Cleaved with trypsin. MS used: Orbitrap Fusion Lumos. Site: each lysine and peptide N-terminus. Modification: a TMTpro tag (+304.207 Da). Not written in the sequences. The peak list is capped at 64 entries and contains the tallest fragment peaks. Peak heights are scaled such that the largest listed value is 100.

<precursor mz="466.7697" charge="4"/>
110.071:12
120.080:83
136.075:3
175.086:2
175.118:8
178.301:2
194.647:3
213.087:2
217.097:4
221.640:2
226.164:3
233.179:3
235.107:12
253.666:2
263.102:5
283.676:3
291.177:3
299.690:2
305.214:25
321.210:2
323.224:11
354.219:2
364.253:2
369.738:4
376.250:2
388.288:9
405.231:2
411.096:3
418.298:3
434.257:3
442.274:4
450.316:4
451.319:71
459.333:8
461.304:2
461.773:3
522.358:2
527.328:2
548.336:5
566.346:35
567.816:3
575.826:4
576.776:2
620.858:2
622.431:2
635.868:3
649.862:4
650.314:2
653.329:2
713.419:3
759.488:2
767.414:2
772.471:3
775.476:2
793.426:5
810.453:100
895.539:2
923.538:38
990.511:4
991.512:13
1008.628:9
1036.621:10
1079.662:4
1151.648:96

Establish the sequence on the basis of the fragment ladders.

Precursor m/z 466.7697 at 4+ works out to 1863.050 Da neutral mass.

y fragments, read from the C-terminus, starting with one water and one proton (19.018):
y1 451.319: +432.301 = K(+304.21)
y2 566.346: +115.027 = D
y3 713.419: +147.073 = F
Last y ion to MH+: 1150.64 = residues left unassigned

b ladder as read from the N-terminus, with a proton (1.007) as the base:
b1 442.274: +441.267 = H with the terminal +304.21
b ion 810.453: +368.179 = residues left unassigned
b ion 923.538: +113.085 = L/I
b ion 1036.621: +113.083 = L/I
b ion 1151.648: +115.027 = D
Last b -> MH+ - H2O (whole peptide): 694.40 = residues left unassigned

Partial sequence: H{368.179}LLDFDK. Any L could be I.

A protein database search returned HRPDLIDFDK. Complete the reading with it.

Gap 368.179 -> RPD (368.181)
The whole peptide comes to 1863.050 Da, against 1863.050 measured.

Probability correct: 99%
What each peak is: 110.071 [imm(H)] | 120.080 [imm(F)] | 213.087 [internal PD] | 221.640 [b1²⁺] | 226.164 [y1²⁺] | 235.107 [internal DF-CO] | 263.102 [internal DF] | 283.676 [y2²⁺] | 291.177 [b2-NH3²⁺] | 299.690 [b2²⁺] | 305.214 [intact tag] | 442.274 [b1] | 451.319 [y1] | 548.336 [y2-H2O] | 566.346 [y2] | 567.816 [b7-NH3²⁺] | 649.862 [b8²⁺] | 713.419 [y3] | 793.426 [b4-NH3] | 810.453 [b4] | 895.539 [a5] | 923.538 [b5] | 1008.628 [a6] | 1036.621 [b6] | 1151.648 [b7]